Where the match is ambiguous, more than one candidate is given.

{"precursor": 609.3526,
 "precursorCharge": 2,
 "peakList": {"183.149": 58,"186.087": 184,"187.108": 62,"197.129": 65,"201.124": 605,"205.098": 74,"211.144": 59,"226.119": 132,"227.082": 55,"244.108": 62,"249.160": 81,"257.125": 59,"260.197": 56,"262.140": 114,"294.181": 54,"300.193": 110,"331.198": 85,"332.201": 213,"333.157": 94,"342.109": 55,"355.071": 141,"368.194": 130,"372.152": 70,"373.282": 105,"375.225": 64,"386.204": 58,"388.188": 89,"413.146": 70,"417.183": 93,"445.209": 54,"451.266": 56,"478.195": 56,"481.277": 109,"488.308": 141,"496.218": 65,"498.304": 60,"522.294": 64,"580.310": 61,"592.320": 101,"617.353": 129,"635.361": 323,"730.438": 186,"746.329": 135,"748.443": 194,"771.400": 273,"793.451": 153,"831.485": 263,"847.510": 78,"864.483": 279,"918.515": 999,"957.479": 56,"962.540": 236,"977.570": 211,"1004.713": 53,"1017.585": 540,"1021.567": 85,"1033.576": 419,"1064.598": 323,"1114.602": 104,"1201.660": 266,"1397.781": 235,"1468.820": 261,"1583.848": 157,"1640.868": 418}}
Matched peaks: 260.20 = y2 +LK, 373.28 = y3 +I, 488.31 = y4 +N(+0.98), 617.35 = y5 +E, 730.44 = y6 +L, 831.49 = y7 +T, 918.52 = y8 +S, 1017.59 = y9 +V, 201.12 = b2 +SL, 300.19 = b3 +V
Proposed peptides:
* SLVSTLEN(+0.98)ILK (prob. 99%)
Mass error: -0.7 ppm
Share of listed intensity explained: 31%
Backbone bonds with an ion: 8 of 10
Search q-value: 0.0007
Order taken from the database: S1-L2, L10-K11

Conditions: Species of origin: Saccharomyces cerevisiae. The sample: material: affinity pull-down eluate. Peptides were produced with trypsin as the protease. Spectra from Orbitrap Fusion Lumos. Peaks come from MaxQuant's processed lists, in which most multiply charged fragments are given as 1+.